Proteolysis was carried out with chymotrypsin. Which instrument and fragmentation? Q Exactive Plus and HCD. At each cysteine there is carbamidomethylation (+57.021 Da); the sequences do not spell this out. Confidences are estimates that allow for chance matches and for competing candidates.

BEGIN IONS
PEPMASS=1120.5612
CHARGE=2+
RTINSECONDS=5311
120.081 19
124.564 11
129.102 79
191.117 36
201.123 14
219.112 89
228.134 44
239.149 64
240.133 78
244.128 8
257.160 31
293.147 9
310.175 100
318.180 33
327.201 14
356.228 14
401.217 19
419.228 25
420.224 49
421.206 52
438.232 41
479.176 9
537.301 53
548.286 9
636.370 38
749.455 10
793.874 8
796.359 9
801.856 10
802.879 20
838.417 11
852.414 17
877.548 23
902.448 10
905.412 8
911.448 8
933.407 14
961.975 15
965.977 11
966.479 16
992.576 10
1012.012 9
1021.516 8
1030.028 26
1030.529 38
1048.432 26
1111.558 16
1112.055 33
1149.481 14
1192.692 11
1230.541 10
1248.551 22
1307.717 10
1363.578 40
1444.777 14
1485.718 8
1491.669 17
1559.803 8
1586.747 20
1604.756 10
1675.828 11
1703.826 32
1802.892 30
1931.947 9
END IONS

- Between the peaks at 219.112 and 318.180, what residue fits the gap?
  The spacing comes out at 99.068. That corresponds to valine (V), residue mass 99.068.

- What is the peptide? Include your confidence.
  AFVTFDDHDTVDKIVVQKY (very strong)

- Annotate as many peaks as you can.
  imm F 120.081, a2 191.117, VT internal 201.123, b2 219.112, VQ internal 228.134, DK internal 244.128, QK internal 257.160, y2-17 293.147, y2 310.175, b3 318.180, VVQ internal 327.201, VQK internal 356.228, b4-18 401.217, b4 419.228, y3-18 420.224, y3-17 421.206, y3 438.232, TFDD internal 479.176, y4 537.301, b5-18 548.286, y5 636.370, y6 749.455, b14-18^2 793.874, b14^2 802.879, b15^2 852.414, y7 877.548, y15-18^2 902.448, a8 905.412, y15^2 911.448, b8 933.407, y16^2 961.975, b17^2 965.977, b17^2+i 966.479, y8 992.576, b18-17^2 1021.516, b18^2 1030.028, b18^2+i 1030.529, b9 1048.432, p-18^2 1111.558, p-17^2 1112.055, b10 1149.481, y10 1192.692, b11-18 1230.541, b11 1248.551, y11 1307.717, b12 1363.578, y12 1444.777, b13 1491.669, y13 1559.803, b14-18 1586.747, b14 1604.756, a15 1675.828, b15 1703.826, b16 1802.892

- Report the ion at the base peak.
  The ion at m/z 310.175 is y2, corresponding to the last 2 residues (KY), charge 1+.

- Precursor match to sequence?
  The error is -3.7 ppm relative to the theoretical m/z of 1120.5653.

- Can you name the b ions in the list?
  b2, b3, b4, b8, b9, b10, b11, b12, b13, b14, b15, b16, b17 and b18.